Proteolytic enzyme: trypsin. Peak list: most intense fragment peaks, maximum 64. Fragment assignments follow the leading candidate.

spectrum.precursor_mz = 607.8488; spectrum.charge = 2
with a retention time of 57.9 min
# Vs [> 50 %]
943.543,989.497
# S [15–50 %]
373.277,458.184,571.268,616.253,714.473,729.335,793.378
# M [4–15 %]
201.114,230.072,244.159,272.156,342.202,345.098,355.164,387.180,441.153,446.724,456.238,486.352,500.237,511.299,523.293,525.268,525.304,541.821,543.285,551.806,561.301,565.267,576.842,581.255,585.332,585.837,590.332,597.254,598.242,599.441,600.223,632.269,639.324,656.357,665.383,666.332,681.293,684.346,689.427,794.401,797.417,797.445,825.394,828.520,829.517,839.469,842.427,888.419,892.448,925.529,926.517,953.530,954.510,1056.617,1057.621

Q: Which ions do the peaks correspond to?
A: 373.277 [y3] | 486.352 [y4] | 599.441 [y5] | 714.473 [y6] | 828.520 [y7] | 943.543 [y8] | 1056.617 [y9] | 272.156 [b2] | 387.180 [b3] | 616.253 [b5] | 729.335 [b6] | 842.427 [b7] | 925.529 [y8-H2O] | 926.517 [y8-NH3] | 598.242 [b5-H2O] | 825.394 [b7-NH3] | 244.159 [a2] | 342.202 [internal DIL] | 345.098 [internal DND] | 456.238 [internal NDIL] | 458.184 [internal LDND] | 1057.621 [y9+i]

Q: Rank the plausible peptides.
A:
1. (cam)-TLDNDILLIK	very likely

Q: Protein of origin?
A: Trypsin-2 (PRSS2, P07478, Homo sapiens), residues 103 to 112 (shared; other genes: 1).